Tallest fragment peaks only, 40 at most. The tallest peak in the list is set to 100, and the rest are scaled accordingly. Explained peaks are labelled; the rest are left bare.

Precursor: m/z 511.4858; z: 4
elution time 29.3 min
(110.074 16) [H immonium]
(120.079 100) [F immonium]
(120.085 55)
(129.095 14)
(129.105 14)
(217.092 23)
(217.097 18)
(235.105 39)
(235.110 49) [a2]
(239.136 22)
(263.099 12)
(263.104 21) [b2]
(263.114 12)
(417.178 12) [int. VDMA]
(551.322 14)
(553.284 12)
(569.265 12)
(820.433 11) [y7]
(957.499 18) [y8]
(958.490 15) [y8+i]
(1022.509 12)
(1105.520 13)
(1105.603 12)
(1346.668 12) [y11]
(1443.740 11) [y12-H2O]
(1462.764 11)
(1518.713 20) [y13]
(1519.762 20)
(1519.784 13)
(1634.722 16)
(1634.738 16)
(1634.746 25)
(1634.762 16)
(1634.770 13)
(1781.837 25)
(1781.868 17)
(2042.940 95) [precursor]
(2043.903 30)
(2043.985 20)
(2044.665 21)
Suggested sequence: FDFDGDEIFHVDMAKKE (fairly confident)
Molecular formula: C92H131N21O30S
Monoisotopic mass: 2041.9091 Da
Precursor error: +2.4 ppm
Intensity explained: 42%
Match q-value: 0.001
From protein: HLA class II histocompatibility antigen, DR alpha chain (HLA-DRA, P01903)
Neutral mass: 2041.914 Da

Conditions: Sample from Homo sapiens. Conditions of this sample: run type: fraction series; strain: IHW09075; material: HLA-homozygous B lymphoblastoid cells; medium: RPMI with 15% fetal bovine serum and sodium pyruvate; extract: HLA-DQ-bound peptides (SPVL3 antibody affinity eluate); fraction: RP-HPLC fraction 23. Enzyme field: none; sample not digested. Acquisition was done on TripleTOF 5600.